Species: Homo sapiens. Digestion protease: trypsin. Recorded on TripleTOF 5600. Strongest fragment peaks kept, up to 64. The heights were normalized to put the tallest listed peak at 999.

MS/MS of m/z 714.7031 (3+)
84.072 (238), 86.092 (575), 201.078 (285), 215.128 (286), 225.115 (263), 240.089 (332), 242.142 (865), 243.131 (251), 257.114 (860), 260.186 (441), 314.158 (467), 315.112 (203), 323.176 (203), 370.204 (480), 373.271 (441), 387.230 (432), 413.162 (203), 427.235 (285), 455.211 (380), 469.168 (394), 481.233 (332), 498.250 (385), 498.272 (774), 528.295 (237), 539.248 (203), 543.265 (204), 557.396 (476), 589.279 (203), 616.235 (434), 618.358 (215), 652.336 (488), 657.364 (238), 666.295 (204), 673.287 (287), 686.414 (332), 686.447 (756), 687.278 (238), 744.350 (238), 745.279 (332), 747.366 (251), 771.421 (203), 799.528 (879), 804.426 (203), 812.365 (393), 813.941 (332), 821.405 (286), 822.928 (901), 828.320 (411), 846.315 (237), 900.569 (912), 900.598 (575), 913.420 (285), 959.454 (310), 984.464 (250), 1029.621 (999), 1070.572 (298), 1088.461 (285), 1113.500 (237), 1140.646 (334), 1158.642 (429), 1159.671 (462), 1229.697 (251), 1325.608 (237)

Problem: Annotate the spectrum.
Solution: 557.40 y5, 686.45 y6, 799.53 y7, 900.57 y8, 1029.62 y9, 1158.64 y10, 1229.70 y11, 822.93 y15(2+), 370.20 b3, 498.27 b4, 652.34 b6, 812.37 b7, 913.42 b8, 984.46 b9, 1113.50 b10, 1140.65 y10-H2O, 657.36 y12-NH3(2+), 481.23 b4-NH3, 315.11 internal PGC[Carbamidomethyl], 616.24 internal PGC[Carbamidomethyl]TAE

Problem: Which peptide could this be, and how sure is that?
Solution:
  LQQQPGC[Carbamidomethyl]TAEETLEALILK 99%

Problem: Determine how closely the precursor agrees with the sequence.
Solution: That is an error of -7.6 ppm, since the calculated m/z is 714.7085.